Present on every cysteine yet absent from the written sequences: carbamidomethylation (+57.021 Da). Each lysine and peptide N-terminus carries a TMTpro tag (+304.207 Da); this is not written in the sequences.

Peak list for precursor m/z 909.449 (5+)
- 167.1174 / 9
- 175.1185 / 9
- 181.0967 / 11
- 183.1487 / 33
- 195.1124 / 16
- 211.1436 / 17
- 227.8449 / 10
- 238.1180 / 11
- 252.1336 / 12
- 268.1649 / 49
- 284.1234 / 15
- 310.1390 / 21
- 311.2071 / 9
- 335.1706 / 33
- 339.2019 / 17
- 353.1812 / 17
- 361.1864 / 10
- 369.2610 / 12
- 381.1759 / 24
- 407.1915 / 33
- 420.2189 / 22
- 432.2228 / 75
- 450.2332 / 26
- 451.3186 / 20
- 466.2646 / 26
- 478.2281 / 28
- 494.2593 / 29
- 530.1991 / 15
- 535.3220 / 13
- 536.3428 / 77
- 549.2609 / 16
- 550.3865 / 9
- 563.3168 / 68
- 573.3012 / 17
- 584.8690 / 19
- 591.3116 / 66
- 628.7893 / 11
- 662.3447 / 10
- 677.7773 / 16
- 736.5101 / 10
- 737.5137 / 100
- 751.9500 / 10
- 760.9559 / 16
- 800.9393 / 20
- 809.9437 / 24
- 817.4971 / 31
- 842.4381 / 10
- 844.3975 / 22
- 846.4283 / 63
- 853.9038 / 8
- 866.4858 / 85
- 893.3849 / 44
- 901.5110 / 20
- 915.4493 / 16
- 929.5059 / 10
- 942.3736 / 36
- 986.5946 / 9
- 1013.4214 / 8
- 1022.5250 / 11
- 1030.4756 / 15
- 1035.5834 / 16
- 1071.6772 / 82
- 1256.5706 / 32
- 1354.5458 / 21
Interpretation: KPPGT[Phospho]PPPSALPLGAPPPDALPPGPT[Phospho]PEDS[Phospho]PSLETGSR 85%
Modified residues: phosphorylation on T5, phosphorylation on T26 and phosphorylation on S30; Calculated mass: 4542.2023 Da; Neutral mass: 4542.209 Da; Order not fixed by the main ion series: P2-A10, P12-A15, P16-L21, P22-T26, P27-D29, P31-S32, T35-S37
Ion assignments:
167.12: int(PP-CO)
175.12: y1
183.15: int(LP-CO)
195.11: int(PP)
211.14: int(LP)
252.13: int(PPG)
268.16: int(PLG)
284.12: int(PDA)
310.14: int(PPD)
339.20: int(PLGA)
353.18: int(PPSA)
369.26: b1²⁺
381.18: int(PPDA)
407.19: int(PPPD)
420.22: y4
450.23: int(PPPSA)
466.26: int(PPSAL)
478.23: int(PPPDA)
494.26: int(PPDAL)
530.20: int(PPGT[Phospho]P)
536.34: b5-H3PO4²⁺
549.26: y5
563.32: int(PPPSAL)
584.87: b6-H3PO4²⁺
591.31: int(PPPDAL)
628.79: y12-H3PO4²⁺
662.34: y6
677.78: y12²⁺
737.51: b1
760.96: b10-H3PO4²⁺
800.94: b10-H2O²⁺
809.94: b10²⁺
817.50: b11-H3PO4²⁺
846.43: y8
866.49: b11²⁺
893.38: y17-H3PO4²⁺
915.45: y9-H3PO4
942.37: y17²⁺
986.59: b15-H3PO4²⁺
1013.42: y9
1030.48: y10-H3PO4
1035.58: b15²⁺
1071.68: b5-H3PO4
1256.57: y12-H3PO4
1354.55: y12

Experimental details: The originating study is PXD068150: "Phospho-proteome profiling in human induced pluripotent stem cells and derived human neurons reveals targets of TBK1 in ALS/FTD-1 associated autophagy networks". Derived from Homo sapiens. Recorded for this sample: method: TMTpro 18-plex, Orbitrap HCD MS2. Protease used: trypsin. Tandem mass spectra were obtained by HCD.